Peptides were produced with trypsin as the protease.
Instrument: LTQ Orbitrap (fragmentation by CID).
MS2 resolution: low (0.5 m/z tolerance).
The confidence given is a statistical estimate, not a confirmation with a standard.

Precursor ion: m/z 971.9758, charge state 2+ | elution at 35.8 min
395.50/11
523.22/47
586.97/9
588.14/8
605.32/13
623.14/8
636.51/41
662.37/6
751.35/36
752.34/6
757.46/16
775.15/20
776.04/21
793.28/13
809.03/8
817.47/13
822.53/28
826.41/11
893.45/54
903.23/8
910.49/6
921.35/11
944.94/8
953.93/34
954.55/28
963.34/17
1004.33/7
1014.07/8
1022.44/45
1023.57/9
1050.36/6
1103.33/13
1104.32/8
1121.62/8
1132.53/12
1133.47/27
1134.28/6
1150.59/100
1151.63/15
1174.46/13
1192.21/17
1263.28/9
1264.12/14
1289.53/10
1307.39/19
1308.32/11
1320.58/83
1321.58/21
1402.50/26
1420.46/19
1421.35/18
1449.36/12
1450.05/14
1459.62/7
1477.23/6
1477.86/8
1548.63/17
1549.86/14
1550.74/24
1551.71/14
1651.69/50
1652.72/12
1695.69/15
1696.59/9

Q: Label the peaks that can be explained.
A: 523.22: y_5, 636.51: y_6, 751.35: y_7, 822.53: y_8, 893.45: y_9, 1022.44: y_10, 1150.59: y_11, 1320.58: y_13, 1550.74: y_15, 1651.69: y_16, 826.41: y_16 2+, 623.14: b_5, 793.28: b_7, 921.35: b_8, 1050.36: b_9, 1121.62: b_10, 1307.39: b_12, 1420.46: b_13, 1477.86: b_14, 1548.63: b_15, 1695.69: b_16, 1004.33: y_10-H2O, 1132.53: y_11-H2O, 1133.47: y_11-NH3, 817.47: y_16-H2O 2+, 605.32: b_5-H2O, 662.37: b_6-H2O, 775.15: b_7-H2O, 903.23: b_8-H2O, 1103.33: b_10-H2O, 1174.46: b_11-H2O, 1289.53: b_12-H2O, 1402.50: b_13-H2O, 1459.62: b_14-H2O, 776.04: y_15 2+ or b_7-NH3, 752.34: y_7 iso1, 1023.57: y_10 iso1, 1134.28: y_11-NH3 iso1, 1151.63: y_11 iso1, 1308.32: b_12 iso1, 1321.58: y_13 iso1, 1421.35: b_13 iso1, 1551.71: y_15 iso1, 1652.72: y_16 iso1, 1696.59: b_16 iso1

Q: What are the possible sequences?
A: YQTTEGIQEAADLGAFTK (prob. 99%)

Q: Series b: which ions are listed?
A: b5, b7, b8, b9, b10, b12, b13, b14, b15 and b16.